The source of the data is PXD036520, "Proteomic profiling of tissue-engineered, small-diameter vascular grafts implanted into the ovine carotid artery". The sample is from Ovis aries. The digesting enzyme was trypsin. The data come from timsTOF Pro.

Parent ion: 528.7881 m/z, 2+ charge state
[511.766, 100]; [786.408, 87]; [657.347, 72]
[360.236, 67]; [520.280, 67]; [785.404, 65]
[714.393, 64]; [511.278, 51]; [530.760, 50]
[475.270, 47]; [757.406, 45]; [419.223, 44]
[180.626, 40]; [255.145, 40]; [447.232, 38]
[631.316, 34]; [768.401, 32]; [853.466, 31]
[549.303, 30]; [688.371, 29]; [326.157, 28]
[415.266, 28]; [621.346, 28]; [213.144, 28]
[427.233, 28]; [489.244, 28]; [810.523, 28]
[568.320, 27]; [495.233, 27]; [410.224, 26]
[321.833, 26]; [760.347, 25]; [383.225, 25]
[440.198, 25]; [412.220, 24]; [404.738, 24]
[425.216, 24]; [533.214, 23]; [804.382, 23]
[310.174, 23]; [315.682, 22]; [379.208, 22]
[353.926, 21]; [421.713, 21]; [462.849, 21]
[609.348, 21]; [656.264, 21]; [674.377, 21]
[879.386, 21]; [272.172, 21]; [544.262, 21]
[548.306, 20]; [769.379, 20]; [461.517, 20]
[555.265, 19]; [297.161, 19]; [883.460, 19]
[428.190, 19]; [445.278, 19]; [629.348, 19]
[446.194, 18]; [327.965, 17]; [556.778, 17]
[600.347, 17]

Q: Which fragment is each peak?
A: {"y2 +PR": 272.172, "y5 +SLQ": 600.347, "y6 +N": 714.393, "b4": 544.262, "b5 +L": 657.347, "b6 +Q": 785.404, "y2-NH3": 255.145, "y7-NH3": 853.466, "y7-NH3++": 427.233, "b2-NH3": 326.157, "a5": 629.348, "a6": 757.406, "p-NH3++": 520.280}

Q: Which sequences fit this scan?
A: WRNSLQPR (confidence 99%)

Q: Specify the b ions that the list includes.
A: b4, b5 and b6.